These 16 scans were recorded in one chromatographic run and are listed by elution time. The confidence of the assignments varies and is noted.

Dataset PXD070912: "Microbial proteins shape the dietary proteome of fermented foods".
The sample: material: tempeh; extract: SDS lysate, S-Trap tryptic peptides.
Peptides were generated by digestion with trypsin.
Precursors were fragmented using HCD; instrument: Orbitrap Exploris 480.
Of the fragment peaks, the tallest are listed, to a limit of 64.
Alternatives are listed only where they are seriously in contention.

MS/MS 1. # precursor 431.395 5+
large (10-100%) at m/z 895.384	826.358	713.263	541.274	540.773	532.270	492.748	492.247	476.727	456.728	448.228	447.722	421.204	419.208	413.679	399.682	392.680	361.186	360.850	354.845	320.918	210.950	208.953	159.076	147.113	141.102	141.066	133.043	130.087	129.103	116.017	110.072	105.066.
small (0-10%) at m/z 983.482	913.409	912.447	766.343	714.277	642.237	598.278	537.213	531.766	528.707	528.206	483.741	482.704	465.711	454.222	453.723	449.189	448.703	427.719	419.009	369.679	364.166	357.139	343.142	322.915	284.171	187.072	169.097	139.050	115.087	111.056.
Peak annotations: 110.072 = Imm-H, 129.103 = y1-H2O+, 130.087 = y1-NH3+, 133.043 = Imm-C(cam), 141.102 = int(PA-CO), 147.113 = y1+, 159.076 = a2+, 169.097 = int(PA), 187.072 = b2+, 284.171 = y2+, 357.139 = b6++, 360.850 = y10+++, 361.186 = y10+++ 13C, 413.679 = b7++, 421.204 = y7++, 447.722 = y8-H2O++, 456.728 = y8++, 492.247 = y9++, 528.206 = b9-H2O++, 528.707 = b9-H2O++ 13C, 531.766 = y10-H2O++, 537.213 = b9++, 540.773 = y10++, 541.274 = y10++ 13C, 598.278 = y5+, 713.263 = b6+, 826.358 = b7+, 895.384 = b8-H2O+, 912.447 = y8+, 983.482 = y9+
Candidate: AN[Deamidated]THQC[Carbamidomethyl]LSC[Carbamidomethyl]PAASRPGC[Carbamidomethyl]HK, probability 0.95

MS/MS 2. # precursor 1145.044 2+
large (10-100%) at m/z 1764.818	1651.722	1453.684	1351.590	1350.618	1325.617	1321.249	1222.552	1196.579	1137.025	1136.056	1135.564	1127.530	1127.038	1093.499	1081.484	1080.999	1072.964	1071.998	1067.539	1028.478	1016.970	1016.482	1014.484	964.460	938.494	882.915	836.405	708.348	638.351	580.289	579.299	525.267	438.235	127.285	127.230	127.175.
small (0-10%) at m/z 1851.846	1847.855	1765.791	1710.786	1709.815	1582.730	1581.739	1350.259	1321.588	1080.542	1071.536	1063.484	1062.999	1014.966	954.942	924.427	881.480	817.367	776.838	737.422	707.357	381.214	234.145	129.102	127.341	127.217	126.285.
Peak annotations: 129.102 = y1-H2O+, 234.145 = y2+, 381.214 = y3+, 438.235 = y4+, 525.267 = y5+, 579.299 = b5+, 638.351 = y6+, 707.357 = b6+, 737.422 = y7+, 776.838 = b14++, 817.367 = b15-H2O++, 836.405 = b7+, 881.480 = y9+, 882.915 = b16++, 924.427 = y17++, 938.494 = y10+, 954.942 = b18++, 964.460 = b8+, 1016.970 = y19++, 1028.478 = b19++, 1062.999 = b20-H2O++, 1063.484 = b20-NH3++, 1067.539 = y11+, 1071.998 = b20++, 1080.999 = y20++, 1093.499 = b9+, 1196.579 = y12+, 1222.552 = b10+, 1325.617 = y13+, 1351.590 = b11+, 1453.684 = y14+, 1582.730 = y15+, 1651.722 = b15+, 1710.786 = y16+, 1764.818 = b16+, 1847.855 = y17+, 1851.846 = b17+
Candidate: KQGQHQQ[Deamidated]QEEEGGSVLSGFSK, probability 0.60; alternatively KQGQHQ[Deamidated]QQEEEGGSVLSGFSK, probability 0.40
Positional isomers that this scan does not fully resolve.

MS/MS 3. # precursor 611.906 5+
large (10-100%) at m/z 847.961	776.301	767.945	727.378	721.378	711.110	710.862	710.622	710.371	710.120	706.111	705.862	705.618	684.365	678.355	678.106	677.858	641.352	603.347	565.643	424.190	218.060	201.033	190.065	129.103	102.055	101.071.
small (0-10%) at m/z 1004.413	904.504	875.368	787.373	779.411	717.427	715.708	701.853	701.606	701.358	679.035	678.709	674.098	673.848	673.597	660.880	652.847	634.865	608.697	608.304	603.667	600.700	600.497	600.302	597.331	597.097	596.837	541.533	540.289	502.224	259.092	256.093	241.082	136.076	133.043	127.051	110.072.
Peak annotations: 102.055 = Imm-E, 110.072 = Imm-H, 133.043 = Imm-C(cam), 190.065 = a2+, 218.060 = b2+, 502.224 = int(ETRN[Deamidated]), 540.289 = y9++, 565.643 = y14+++, 596.837 = y10++, 600.302 = y25^5, 600.497 = y25^5 13C, 600.700 = y25^5 13C2, 608.304 = p-NH3^5, 641.352 = y16+++, 660.880 = y11++, 684.365 = y17+++, 717.427 = y12++, 727.378 = y18+++, 767.945 = y13++, 776.301 = b7+, 779.411 = y20+++, 847.961 = y14++, 875.368 = b8+, 904.504 = y15++, 1004.413 = b9+
Candidate: GC[Carbamidomethyl]ETRN[Deamidated]GVEENIC[Carbamidomethyl]TLKLHENIARPSR selected as M+1, probability 0.90

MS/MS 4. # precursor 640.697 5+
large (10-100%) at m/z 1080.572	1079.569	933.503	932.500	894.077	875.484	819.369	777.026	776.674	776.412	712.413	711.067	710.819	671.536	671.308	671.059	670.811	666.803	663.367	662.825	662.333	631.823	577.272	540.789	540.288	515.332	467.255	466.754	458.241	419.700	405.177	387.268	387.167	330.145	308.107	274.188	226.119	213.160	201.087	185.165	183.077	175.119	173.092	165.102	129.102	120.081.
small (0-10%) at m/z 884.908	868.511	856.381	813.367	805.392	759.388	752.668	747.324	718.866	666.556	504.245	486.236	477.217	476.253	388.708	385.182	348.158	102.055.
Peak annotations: 102.055 = Imm-E, 120.081 = Imm-F, 175.119 = y1+, 185.165 = a2+, 213.160 = b2+, 385.182 = y10+++, 419.700 = y7++, 477.217 = y8++, 577.272 = y10++, 662.333 = y12++, 671.308 = y18+++, 718.866 = y13++, 752.668 = y20+++, 884.908 = y16++, 894.077 = y24+++
Candidate: LVFC[Carbamidomethyl]PQQAEDDKC[Carbamidomethyl]GDIGISIDHDDGT[Dehydrated]RR, probability 0.20; alternatively LVFC[Carbamidomethyl]PQQAEDDKC[Carbamidomethyl]GDIGISIDHDD[Dehydrated]GTRR, probability 0.10; alternatively LVFC[Carbamidomethyl]PQQAEDDKC[Carbamidomethyl]GDIGISIDHD[Dehydrated]DGTRR, probability 0.10
Positional isomers that this scan does not fully resolve.

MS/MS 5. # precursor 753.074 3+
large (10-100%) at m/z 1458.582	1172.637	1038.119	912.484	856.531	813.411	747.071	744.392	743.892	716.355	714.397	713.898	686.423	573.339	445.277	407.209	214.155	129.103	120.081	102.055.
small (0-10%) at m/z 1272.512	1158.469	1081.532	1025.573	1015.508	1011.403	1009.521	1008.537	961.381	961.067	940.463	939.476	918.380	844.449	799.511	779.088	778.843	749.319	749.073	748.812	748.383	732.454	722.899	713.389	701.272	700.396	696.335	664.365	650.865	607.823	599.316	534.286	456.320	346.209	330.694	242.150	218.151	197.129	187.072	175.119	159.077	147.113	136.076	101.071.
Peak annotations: 101.071 = a1+, 102.055 = Imm-E, 120.081 = Imm-F, 129.103 = y1-H2O+, 147.113 = y1+, 197.129 = int(VP), 214.155 = a2+, 242.150 = b2+, 407.209 = y7++, 534.286 = b9-H2O++, 599.316 = b5+, 607.823 = b10-H2O++, 650.865 = y11++, 664.365 = b11-H2O++, 696.335 = b6-NH3+, 713.898 = b12-H2O++, 714.397 = b12-NH3++, 716.355 = y6+, 722.899 = b12++, 747.071 = p-H2O+++, 813.411 = y7+, 912.484 = y8+, 939.476 = b8-H2O+, 940.463 = b8-NH3+, 1008.537 = y17++, 1025.573 = y9+, 1172.637 = y10+
Candidate: QIKNN[Deamidated]NPFKFLVPPQESQK, probability 0.50; alternatively QIKN[Deamidated]NNPFKFLVPPQESQK, probability 0.45
Positional isomers that this scan does not fully resolve.

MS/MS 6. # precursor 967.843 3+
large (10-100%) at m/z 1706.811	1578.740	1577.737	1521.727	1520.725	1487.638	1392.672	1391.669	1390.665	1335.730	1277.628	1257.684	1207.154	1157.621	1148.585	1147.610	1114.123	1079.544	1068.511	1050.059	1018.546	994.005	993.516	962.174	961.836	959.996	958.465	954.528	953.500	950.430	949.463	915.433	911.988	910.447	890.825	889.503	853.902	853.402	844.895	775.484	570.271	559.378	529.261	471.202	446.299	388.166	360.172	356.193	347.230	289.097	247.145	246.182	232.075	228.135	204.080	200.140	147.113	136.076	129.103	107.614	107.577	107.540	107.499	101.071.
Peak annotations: 136.076 = Imm-Y, 204.080 = a2+, 228.135 = int(AGV), 232.075 = b2+, 289.097 = b3+, 360.172 = a4+, 388.166 = b4+, 471.202 = b5-H2O+, 570.271 = b6-H2O+, 890.825 = y24+++, 911.988 = b17++, 961.836 = p-H2O+++, 962.174 = p-NH3+++, 993.516 = y17++, 1050.059 = y18++, 1079.544 = y9+, 1157.621 = y20++, 1207.154 = y21++, 1257.684 = y22++, 1335.730 = y24++
Candidate: C[Carbamidomethyl]AGVTVSKLTLNRN[Deamidated]GLHLPSYSPYPR, probability 0.75; alternatively C[Carbamidomethyl]AGVTVSKLTLN[Deamidated]RNGLHLPSYSPYPR, probability 0.10
Positional isomers that this scan does not fully resolve.

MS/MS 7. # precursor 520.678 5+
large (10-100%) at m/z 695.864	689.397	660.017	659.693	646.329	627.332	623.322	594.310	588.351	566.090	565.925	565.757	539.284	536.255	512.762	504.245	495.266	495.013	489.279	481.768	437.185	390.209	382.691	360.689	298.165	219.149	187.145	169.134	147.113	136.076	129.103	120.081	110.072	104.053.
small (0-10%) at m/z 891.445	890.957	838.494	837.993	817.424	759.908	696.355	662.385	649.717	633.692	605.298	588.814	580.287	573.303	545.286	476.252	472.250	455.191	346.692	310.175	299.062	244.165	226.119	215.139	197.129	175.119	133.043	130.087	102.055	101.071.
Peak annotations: 102.055 = Imm-E, 120.081 = Imm-F, 129.103 = y1-H2O+, 130.087 = y1-NH3+, 136.076 = Imm-Y, 147.113 = y1+, 310.175 = y2+, 360.689 = b6++, 476.252 = b4+, 481.768 = b8-H2O++, 539.284 = b9-H2O++, 605.298 = b5-H2O+, 623.322 = b5+, 646.329 = b17+++, 662.385 = y6+, 759.908 = b13-H2O++, 817.424 = b14-NH3++, 891.445 = y8+
Candidate: FKAEFPIFDKVDVNGDNAAPLYK selected as M+1, probability 0.60; alternatively FKAEFPIFDKVDVN[Deamidated]GDNAAPLYK, probability 0.15
Deamidation and a 13C precursor both add about 1 Da.

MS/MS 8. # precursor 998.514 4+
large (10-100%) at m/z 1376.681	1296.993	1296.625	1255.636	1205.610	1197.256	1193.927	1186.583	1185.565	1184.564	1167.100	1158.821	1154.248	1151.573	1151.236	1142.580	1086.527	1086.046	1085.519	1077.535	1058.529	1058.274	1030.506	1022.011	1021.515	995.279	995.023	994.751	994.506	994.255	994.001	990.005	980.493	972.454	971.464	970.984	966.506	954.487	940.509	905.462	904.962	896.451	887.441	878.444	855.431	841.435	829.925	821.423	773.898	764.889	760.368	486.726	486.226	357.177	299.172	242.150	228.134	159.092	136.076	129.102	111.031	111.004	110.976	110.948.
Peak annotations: 159.092 = Imm-W, 228.134 = b2+, 299.172 = b3+, 357.177 = int(EGGL), 829.925 = y15++, 966.506 = b18++, 970.984 = y17-H2O++, 971.464 = y17-NH3++, 994.001 = p-H2O++++, 994.255 = p-NH3++++, 994.506 = p-NH3++++ 13C, 994.751 = p-NH3++++ 13C2, 1021.515 = y18-H2O++, 1022.011 = y18-H2O++ 13C, 1030.506 = y18++, 1086.527 = y19-NH3++, 1142.580 = y20-H2O++, 1151.236 = y31+++, 1151.573 = y20++, 1167.100 = b21++, 1193.927 = y32+++, 1205.610 = y11+
Candidate: LNALKPDNRIES[Dehydrated]EGGLIETWNPNNKPFQC[Carbamidomethyl]AGVALSR, probability 0.15; alternatively LNALKPD[Dehydrated]NRIESEGGLIETWNPNNKPFQC[Carbamidomethyl]AGVALSR, probability 0.10; alternatively LNALKPDNRIESE[Dehydrated]GGLIETWNPNNKPFQC[Carbamidomethyl]AGVALSR, probability 0.05; alternatively LNALKPDNRIE[Dehydrated]SEGGLIETWNPNNKPFQC[Carbamidomethyl]AGVALSR, probability 0.05
Positional isomers that this scan does not fully resolve.

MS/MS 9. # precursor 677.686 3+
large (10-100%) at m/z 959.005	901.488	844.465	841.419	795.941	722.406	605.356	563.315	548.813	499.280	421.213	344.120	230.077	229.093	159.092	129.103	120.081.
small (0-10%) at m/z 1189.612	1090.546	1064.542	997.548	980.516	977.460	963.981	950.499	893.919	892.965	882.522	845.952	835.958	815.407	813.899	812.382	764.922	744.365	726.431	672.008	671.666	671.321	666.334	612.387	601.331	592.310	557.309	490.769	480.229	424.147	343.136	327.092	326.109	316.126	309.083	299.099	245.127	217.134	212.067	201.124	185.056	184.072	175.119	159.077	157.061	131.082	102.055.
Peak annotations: 102.055 = Imm-E, 120.081 = Imm-F, 175.119 = y1+, 212.067 = b2-H2O+, 217.134 = int(PF-CO), 230.077 = b2+, 245.127 = int(PF), 316.126 = a3+, 326.109 = b3-H2O+, 327.092 = b3-NH3+, 344.120 = b3+, 424.147 = b4-NH3+, 490.769 = y8-NH3++, 499.280 = y8++, 548.813 = y9++, 563.315 = y14+++, 592.310 = int(PFSFL), 601.331 = y15+++, 605.356 = y10++, 672.008 = p-NH3+++, 722.406 = y12++, 795.941 = y13++, 835.958 = y14-NH3++, 844.465 = y14++, 901.488 = y15++, 959.005 = y16++, 997.548 = y8+
Candidate: NN[Deamidated]NPFSFLVPPKESQRR, probability 0.85; alternatively N[Deamidated]NNPFSFLVPPKESQRR, probability 0.05
Positional isomers that this scan does not fully resolve.

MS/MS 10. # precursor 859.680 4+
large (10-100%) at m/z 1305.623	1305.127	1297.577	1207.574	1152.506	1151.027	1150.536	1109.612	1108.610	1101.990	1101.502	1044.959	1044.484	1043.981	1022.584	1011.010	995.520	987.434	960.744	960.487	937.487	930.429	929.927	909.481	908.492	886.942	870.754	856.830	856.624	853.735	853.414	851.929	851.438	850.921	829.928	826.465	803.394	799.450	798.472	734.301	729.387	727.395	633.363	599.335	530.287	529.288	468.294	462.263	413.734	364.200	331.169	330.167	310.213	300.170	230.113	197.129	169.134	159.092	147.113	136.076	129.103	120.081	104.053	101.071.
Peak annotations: 101.071 = Imm-Q, 104.053 = Imm-M, 129.103 = y1-H2O+, 136.076 = Imm-Y, 147.113 = y1+, 159.092 = Imm-W, 169.134 = int(VP-CO), 197.129 = int(VP), 300.170 = b5++, 310.213 = int(PVL), 364.200 = b6++, 413.734 = b7++, 462.263 = b8++, 468.294 = b4+, 599.335 = b5+, 727.395 = b6+, 798.472 = a7+, 826.465 = b7+, 870.754 = y22+++, 929.927 = y15++, 930.429 = y15++ 13C, 987.434 = y16++, 1022.584 = b9+, 1043.981 = y17++, 1044.484 = y17++ 13C, 1101.502 = y18++, 1151.027 = y19++, 1207.574 = y20++, 1305.623 = y22++
Candidate: RTPLMQVPVLVDLN[Deamidated]GNHLWVNC[Carbamidomethyl]EQHYSSK, probability 0.85

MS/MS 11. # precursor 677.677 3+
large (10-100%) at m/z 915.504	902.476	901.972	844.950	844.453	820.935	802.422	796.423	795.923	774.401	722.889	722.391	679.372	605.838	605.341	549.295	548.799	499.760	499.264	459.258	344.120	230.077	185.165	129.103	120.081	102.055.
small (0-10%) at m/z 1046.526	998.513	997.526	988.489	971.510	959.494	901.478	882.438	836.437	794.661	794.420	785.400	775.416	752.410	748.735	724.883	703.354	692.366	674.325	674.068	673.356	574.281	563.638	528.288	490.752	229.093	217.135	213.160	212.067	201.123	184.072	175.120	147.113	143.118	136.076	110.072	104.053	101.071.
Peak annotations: 101.071 = Imm-Q, 102.055 = Imm-E, 120.081 = Imm-F, 175.120 = y1+, 212.067 = b2-NH3+, 229.093 = b2+, 490.752 = y8-H2O++, 499.760 = y8++, 549.295 = y9++, 563.638 = y14+++, 605.838 = y10++, 679.372 = y11++, 722.889 = y12++, 796.423 = y13++, 836.437 = y14-NH3++, 844.950 = y14++, 901.972 = y15++, 902.476 = y15++ 13C, 998.513 = y8+
Candidate: NNNPFSFLVPPQ[Deamidated]ESQRR, probability 0.50; alternatively NNNPFSFLVPPQESQ[Deamidated]RR, probability 0.45
Positional isomers that this scan does not fully resolve.

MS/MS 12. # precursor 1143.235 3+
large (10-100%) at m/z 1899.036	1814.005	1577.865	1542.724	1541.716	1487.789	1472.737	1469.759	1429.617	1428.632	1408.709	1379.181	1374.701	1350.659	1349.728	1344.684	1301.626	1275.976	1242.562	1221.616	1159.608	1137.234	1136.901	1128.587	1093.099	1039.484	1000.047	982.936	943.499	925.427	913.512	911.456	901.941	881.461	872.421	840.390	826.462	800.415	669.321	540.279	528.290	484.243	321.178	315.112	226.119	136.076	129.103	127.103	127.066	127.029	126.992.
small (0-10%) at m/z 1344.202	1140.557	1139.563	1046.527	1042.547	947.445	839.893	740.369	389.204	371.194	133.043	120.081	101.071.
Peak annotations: 101.071 = Imm-Q, 129.103 = y1-H2O+, 133.043 = Imm-C(cam), 136.076 = Imm-Y, 321.178 = y3+, 484.243 = y4+, 740.369 = y6+, 826.462 = b7+, 839.893 = y13++, 840.390 = y13++ 13C, 925.427 = y15++, 943.499 = b17++, 982.936 = y16++, 1000.047 = b18++, 1039.484 = y17++, 1093.099 = b19++, 1136.901 = p-H2O+++, 1137.234 = p-NH3+++, 1242.562 = y10+, 1344.202 = b23++, 1350.659 = y23++, 1428.632 = y11+, 1541.716 = y12+, 1542.724 = y12+ 13C, 1577.865 = b14+
Candidate: RTPLMQVPVLVDLN[Deamidated]GNHLWVNC[Carbamidomethyl]EQQYSSK selected as M+1, probability 0.90

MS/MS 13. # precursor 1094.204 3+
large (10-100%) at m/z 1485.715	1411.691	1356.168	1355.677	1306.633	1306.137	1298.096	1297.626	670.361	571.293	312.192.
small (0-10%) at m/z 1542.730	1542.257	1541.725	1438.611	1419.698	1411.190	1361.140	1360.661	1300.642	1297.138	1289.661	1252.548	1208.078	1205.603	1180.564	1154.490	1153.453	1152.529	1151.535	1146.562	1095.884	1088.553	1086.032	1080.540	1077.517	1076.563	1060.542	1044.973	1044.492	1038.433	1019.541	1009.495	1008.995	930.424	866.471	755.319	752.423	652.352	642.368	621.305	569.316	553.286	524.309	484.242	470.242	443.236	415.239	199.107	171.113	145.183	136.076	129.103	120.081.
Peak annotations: 129.103 = y1-H2O+, 136.076 = Imm-Y, 171.113 = a2+, 199.107 = b2+, 312.192 = b3+, 415.239 = a4+, 443.236 = b4+, 470.242 = int(PLMQ), 484.242 = y4+, 524.309 = int(PVLVD), 553.286 = b5-H2O+, 569.316 = int(PLMQV), 571.293 = b5+, 621.305 = y5+, 642.368 = a6+, 652.352 = b6-H2O+, 670.361 = b6+, 866.471 = b8+, 930.424 = y15++, 1038.433 = y8+, 1151.535 = y19++, 1153.453 = y9+, 1208.078 = y20++, 1252.548 = y10+, 1297.626 = y22-NH3++, 1306.137 = y22++, 1306.633 = y22++ 13C, 1411.190 = y24-NH3++, 1411.691 = y24-NH3++ 13C, 1419.698 = y24++, 1438.611 = y11+, 1541.725 = y26++
Candidate: TPLMQVPVLVDLN[Deamidated]GNHLWVN[Deamidated]C[Carbamidomethyl]EQHYSSK, probability 0.85; alternatively TPLMQVPVLVDLNGN[Deamidated]HLWVN[Deamidated]C[Carbamidomethyl]EQHYSSK, probability 0.05
Positional isomers that this scan does not fully resolve.

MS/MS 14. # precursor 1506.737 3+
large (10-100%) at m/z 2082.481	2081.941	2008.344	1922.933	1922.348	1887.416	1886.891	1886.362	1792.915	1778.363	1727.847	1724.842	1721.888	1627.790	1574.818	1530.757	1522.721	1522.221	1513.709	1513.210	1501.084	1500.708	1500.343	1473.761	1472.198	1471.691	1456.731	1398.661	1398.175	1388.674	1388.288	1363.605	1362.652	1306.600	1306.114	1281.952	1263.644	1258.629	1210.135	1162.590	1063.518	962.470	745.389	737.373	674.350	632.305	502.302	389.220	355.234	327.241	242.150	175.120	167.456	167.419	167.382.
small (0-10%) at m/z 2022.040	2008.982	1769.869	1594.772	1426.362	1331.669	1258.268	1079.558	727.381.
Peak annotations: 175.120 = y1+, 242.150 = b3+, 327.241 = a4+, 355.234 = b4+, 502.302 = b5+, 674.350 = b7+, 727.381 = b8-H2O+, 745.389 = b8+, 962.470 = y8+, 1063.518 = y9+, 1079.558 = y19++, 1162.590 = y10+, 1258.629 = y22-NH3++, 1263.644 = y11+, 1306.600 = b23++, 1331.669 = y23++, 1388.674 = y24++, 1398.661 = b25++, 1456.731 = y13-NH3+, 1472.198 = b26++, 1473.761 = y13+, 1500.708 = p-NH3+++, 1513.709 = b27-H2O++, 1522.221 = y26-NH3++, 1522.721 = b27++, 1530.757 = y26++, 1574.818 = y14+, 1594.772 = y27++, 1627.790 = b29++, 1721.888 = y15+, 1727.847 = b31++, 1769.869 = b32-NH3++, 1778.363 = b32++, 1792.915 = y16+, 1886.891 = y32++, 2081.941 = y36++
Candidate: GALIFGDAPNNMQQFHNQ[Deamidated]DIFHDLAFTPLTVTPQGEYNVR selected as M+1, probability 0.90

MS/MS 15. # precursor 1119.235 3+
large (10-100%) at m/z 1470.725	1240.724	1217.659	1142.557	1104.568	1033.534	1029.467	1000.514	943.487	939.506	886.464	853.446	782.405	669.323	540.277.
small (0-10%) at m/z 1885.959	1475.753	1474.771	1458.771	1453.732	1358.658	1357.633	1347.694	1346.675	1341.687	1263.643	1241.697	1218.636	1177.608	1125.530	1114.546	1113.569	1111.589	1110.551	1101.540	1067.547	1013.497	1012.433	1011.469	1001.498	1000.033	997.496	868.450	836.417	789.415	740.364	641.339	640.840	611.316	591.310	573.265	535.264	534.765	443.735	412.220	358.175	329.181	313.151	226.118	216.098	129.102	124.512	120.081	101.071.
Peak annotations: 101.071 = Imm-Q, 120.081 = Imm-F, 129.102 = y1-H2O+, 216.098 = int(SQ), 313.151 = int(PSQ), 329.181 = int(ISQ), 358.175 = b3+, 412.220 = int(PSQV), 443.735 = y9++, 540.277 = int(PSQVQ), 573.265 = b6+, 669.323 = int(PSQVQE), 789.415 = y8+, 868.450 = y9-H2O+, 886.464 = y9+, 943.487 = y18++, 1000.033 = y19++, 1011.469 = b10-H2O+, 1012.433 = b10-NH3+, 1029.467 = b10+, 1033.534 = y10+, 1104.568 = y11+, 1113.569 = p-NH3+++, 1125.530 = b11-NH3+, 1142.557 = b11+, 1217.659 = y12+, 1346.675 = y13+, 1357.633 = b13+, 1470.725 = b14+, 1474.771 = y14+, 1885.959 = y18+
Candidate: N[Ammonia-loss]FLAGSQDNVISQIPSQVQELAFPGSAQAVEK, probability 0.35

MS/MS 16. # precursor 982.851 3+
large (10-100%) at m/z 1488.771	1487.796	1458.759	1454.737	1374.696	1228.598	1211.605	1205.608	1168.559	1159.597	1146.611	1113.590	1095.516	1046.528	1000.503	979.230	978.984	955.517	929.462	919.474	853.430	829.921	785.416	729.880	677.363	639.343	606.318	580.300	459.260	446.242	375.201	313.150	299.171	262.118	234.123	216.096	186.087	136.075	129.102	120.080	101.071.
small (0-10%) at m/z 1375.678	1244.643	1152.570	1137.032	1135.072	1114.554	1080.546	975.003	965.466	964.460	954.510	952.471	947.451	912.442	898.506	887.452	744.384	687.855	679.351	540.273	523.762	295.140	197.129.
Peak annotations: 101.071 = Imm-Q, 120.080 = Imm-F, 129.102 = y1-H2O+, 216.096 = int(SQ), 234.123 = a2+, 262.118 = b2+, 295.140 = int(PSQ-H2O), 313.150 = int(PSQ), 375.201 = b3+, 446.242 = b4+, 459.260 = y5+, 523.762 = b10++, 540.273 = int(PSQVQ), 580.300 = b11++, 606.318 = y6+, 677.363 = y7+, 679.351 = b13-NH3++, 687.855 = b13++, 729.880 = y14++, 744.384 = b14++, 919.474 = y9+, 929.462 = b9-H2O+, 947.451 = b9+, 1046.528 = b10+, 1146.611 = y11+, 1159.597 = b11+, 1374.696 = b13+, 1458.759 = y14+, 1487.796 = b14+
Candidate: NFLAGSKDNVISQIPSQVQELAFPGSAK selected as M+1, probability 0.90